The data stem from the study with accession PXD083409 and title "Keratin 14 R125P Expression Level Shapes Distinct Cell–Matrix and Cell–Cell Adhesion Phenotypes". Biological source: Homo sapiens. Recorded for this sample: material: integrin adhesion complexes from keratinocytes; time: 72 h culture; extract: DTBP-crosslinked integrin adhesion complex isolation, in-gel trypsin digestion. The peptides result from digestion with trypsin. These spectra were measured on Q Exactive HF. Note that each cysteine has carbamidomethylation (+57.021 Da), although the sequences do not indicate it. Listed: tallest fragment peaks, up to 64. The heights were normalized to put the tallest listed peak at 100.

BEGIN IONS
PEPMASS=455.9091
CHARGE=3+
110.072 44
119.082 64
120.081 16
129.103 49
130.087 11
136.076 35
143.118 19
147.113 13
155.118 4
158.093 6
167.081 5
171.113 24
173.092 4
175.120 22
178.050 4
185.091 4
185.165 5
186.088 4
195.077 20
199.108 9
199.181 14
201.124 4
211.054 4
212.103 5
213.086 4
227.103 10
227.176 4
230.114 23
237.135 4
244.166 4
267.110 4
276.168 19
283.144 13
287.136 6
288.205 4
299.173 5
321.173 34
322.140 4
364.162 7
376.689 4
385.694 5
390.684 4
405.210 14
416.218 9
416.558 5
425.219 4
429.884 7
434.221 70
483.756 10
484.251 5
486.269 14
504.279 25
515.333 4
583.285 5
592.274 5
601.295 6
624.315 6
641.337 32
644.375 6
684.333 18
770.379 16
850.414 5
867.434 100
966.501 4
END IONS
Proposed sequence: TQGLVPEHVETR
Match confidence: 99%
Competing matches: none
Calculated mass: 1364.7048 Da
Error: +0.5 ppm
Share of listed intensity explained: 61%
Backbone bonds with an ion: 10 of 11
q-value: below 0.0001
Observed mass: 1364.705 Da
Annotated peaks: imm. H at 110.072 | int GL-CO at 143.118 | y1-NH3 at 158.093 | int GL at 171.113 | y1 at 175.120 | int QG at 186.088 | int PE-CO at 199.108 | b2-H2O at 212.103 | b2-NH3 at 213.086 | int PE at 227.103 | b2 at 230.114 | int HV at 237.135 | int EH at 267.110 | y2 at 276.168 | b3 at 287.136 | int QGL at 299.173 | y5++ at 321.173 | int PEH at 364.162 | y6-H2O++ at 376.689 | y6++ at 385.694 | y3 at 405.210 | y7-H2O++ at 425.219 | y7++ at 434.221 | y8++ at 483.756 | y4-H2O at 486.269 | y4 at 504.279 | int PEHVE at 592.274 | y5-NH3 at 624.315 | y5 at 641.337 | y6 at 770.379 | y7-NH3 at 850.414 | y7 at 867.434 | y8 at 966.501